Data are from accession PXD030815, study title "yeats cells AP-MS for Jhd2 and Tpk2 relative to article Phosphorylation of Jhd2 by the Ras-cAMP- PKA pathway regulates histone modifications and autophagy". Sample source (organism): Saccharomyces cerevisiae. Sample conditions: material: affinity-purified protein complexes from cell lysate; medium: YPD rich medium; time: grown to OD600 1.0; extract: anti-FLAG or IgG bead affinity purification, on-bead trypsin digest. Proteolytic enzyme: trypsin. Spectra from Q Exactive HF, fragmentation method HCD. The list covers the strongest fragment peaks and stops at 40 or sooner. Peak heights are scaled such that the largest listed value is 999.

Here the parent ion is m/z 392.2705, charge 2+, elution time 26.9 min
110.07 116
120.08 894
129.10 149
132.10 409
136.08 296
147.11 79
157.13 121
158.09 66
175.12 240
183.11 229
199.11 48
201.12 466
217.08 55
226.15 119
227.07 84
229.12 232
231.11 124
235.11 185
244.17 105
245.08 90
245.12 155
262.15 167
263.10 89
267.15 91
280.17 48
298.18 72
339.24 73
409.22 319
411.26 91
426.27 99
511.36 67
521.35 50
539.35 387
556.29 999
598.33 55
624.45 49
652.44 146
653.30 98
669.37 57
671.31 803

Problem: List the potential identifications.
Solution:
#1 KPTVLII | fairly confident, 90%

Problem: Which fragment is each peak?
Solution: 132.10 y1 | 226.15 b2 | 426.27 b4 | 539.35 b5 | 652.44 b6 | 521.35 b5-H2O | 511.36 a5 | 624.45 a6

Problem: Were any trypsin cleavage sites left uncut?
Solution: None.

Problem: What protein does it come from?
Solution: Saccharopine dehydrogenase [NAD(+), L-lysine-forming] (LYS1, P38998), residues 193 to 199.

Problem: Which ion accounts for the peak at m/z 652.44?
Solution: The annotation at m/z 652.44 is b6, which stands for the first 6 residues (KPTVLI), charge 1+.